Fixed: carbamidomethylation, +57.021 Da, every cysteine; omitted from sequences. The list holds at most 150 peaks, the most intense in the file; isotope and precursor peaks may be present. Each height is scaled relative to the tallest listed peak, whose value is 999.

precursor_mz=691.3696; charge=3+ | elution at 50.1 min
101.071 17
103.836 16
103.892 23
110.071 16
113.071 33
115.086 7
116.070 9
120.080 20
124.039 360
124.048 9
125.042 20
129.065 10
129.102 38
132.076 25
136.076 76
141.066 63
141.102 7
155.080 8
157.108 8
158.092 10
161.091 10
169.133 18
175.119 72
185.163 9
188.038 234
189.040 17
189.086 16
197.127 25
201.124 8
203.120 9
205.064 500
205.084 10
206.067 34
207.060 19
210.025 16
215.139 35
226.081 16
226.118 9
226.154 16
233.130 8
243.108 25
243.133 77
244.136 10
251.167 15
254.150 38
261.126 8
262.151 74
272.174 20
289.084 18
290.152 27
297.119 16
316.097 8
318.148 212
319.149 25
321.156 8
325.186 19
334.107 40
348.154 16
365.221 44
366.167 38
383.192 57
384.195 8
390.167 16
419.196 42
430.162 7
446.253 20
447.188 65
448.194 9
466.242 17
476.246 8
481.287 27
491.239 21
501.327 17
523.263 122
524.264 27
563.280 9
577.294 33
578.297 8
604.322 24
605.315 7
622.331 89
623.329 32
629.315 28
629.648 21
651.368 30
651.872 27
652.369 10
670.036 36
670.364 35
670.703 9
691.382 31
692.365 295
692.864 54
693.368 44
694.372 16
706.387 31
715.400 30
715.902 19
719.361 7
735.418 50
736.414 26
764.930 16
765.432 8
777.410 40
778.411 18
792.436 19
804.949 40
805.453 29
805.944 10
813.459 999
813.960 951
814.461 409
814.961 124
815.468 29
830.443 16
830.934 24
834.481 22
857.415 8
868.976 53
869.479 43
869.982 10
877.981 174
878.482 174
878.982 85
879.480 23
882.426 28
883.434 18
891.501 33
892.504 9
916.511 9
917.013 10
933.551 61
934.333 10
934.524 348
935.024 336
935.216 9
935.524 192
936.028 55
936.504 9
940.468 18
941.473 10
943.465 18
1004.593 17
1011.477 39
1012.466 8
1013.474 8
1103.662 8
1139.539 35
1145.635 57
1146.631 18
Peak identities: y15++ (813.459); y15++ isotope (813.960); b2 (205.064); y15++ 2nd isotope (814.461); y17++ (934.524); y17++ isotope (935.024); b3 (318.148); y17++ 2nd isotope (935.524); y16++ (877.981); y16++ isotope (878.482); y15++ 3rd isotope (814.961); y5 (523.263); y6 (622.331); y16++ 2nd isotope (878.982); LE internal (243.133); imm(Y) (136.076); y1 (175.119); b4 (447.188); b2-CH4SO (141.066); y9 (933.551); b4-CH4SO (383.192); y11 (1145.635); y17++ 3rd isotope (936.028); y16-H2O++ (868.976); y7 (735.418); PVQRPD internal (693.368); y16-H2O++ isotope (869.479); a4 (419.196); y15-NH3++ (804.949); b3-CH4SO (254.150); parent-CH4SO+++ (670.036); LE-CO internal (215.139); b10 (1139.539); b2 isotope (206.067); y6 isotope (623.329); y13-H2O++ (706.387); y13++ (715.400); y12++ (651.368); y15-NH3++ isotope (805.453); y5 isotope (524.264); y12++ isotope (651.872); PVQR internal (481.287); a3 (290.152); b3 isotope (319.149); PV internal (197.127); b16-NH3++ (830.934); y16++ 3rd isotope (879.480); y8 (834.481); PVQ internal (325.186); y13++ isotope (715.902); PV-CO internal (169.133); y11 isotope (1146.631); imm(Q) (101.071); y4 (466.242); M(+15.99)LE internal (390.167); PVQRPD internal isotope (694.372); y14++ (764.930); b16-H2O++ (830.443); y1-NH3 (158.092); LE internal isotope (244.136); y16-H2O++ 2nd isotope (869.982); GA internal (129.065); y12++ 2nd isotope (652.369); b4 isotope (448.194); M(+15.99)L internal (261.126); b4-CH4SO isotope (384.195); M(+15.99)L-CO internal (233.130); y2-NH3 (321.156); y1-H2O (157.108); y14++ isotope (765.432)
Hits:
1. GM(+15.99)LEPVQRPDVVLVGAGYR: 0.99
Precursor error: -0.7 ppm
Backbone bonds with an ion: 14 of 18
Protein match: Heparan sulfate proteoglycan 2 (HSPG2, A0ABI8AJX6)
Order not fixed by the main ion series: G1-M2, P9-D10, A16-Y18

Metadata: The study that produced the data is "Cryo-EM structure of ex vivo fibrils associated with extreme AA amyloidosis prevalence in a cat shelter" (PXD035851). In terms of species, the sample is from Felis catus. Sample details: strain: domestic short hair; material: kidney; health: AA amyloidosis with renal failure; setting: animal shelter. The proteins were cleaved with trypsin. Run on Q Exactive, fragmented with HCD.